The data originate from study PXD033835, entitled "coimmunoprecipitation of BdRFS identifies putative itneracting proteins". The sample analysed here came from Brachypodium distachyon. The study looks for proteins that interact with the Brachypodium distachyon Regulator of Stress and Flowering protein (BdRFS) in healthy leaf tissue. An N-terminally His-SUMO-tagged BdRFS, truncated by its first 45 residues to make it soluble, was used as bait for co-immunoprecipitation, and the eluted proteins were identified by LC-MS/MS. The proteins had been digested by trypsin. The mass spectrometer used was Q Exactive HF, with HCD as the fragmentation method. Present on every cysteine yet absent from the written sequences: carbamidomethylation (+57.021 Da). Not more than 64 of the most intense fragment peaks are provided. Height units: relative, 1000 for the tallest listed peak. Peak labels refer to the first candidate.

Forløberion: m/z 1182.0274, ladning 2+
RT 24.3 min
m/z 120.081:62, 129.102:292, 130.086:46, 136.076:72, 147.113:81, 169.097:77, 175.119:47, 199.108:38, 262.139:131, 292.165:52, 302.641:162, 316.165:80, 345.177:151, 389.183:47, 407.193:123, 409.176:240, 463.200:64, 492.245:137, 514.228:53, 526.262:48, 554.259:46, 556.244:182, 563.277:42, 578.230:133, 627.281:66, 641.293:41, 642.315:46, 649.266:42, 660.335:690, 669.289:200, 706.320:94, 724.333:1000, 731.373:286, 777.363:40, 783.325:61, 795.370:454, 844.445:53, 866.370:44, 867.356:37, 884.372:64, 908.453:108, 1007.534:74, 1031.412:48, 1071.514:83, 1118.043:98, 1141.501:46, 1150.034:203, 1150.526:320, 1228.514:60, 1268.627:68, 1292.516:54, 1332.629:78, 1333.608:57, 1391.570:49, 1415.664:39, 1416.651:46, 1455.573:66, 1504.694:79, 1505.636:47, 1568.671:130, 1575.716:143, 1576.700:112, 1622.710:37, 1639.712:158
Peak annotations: y6 at 724.333, y6-CH4SO at 660.335, y7 at 795.370, y1-H2O at 129.102, y7-CH4SO at 731.373, y3 at 409.176, b5 at 669.289, y4 at 556.244, b14 at 1639.712, y3-CH4SO at 345.177, b14-CH4SO at 1575.716, y4-CH4SO at 492.245, internal PAFM[Oxidation]D at 578.230, y2 at 262.139, b13 at 1568.671, b3 at 407.193, y8 at 908.453, y6-H2O at 706.320, y9 at 1071.514, y1 at 147.113, internal PAF at 316.165, y12 at 1332.629, internal AP at 169.097, immonium Y at 136.076, y12-CH4SO at 1268.627, b12 at 1455.573, y5 at 627.281, b7 at 884.372, internal PAFM[Oxidation] at 463.200, immonium F at 120.081, b6 at 783.325, b11 at 1292.516, b2 at 292.165, a4 at 526.262, b8 at 1031.412, b3-H2O at 389.183, y1-NH3 at 130.086, b4 at 554.259, b7-H2O at 866.370, a5 at 641.293, y7-H2O at 777.363, y13-CH4SO at 1415.664, b7-NH3 at 867.356
Top hit: KYDFDNTM[Oxidation]GGFYIAPAFM[Oxidation]DK
Conf.: 99%
Modified residues: oxidation on M8 and oxidation on M18 | Precursor mass error: +4.9 ppm | Species: Brachypodium distachyon | Neutral mass: 2362.040 Da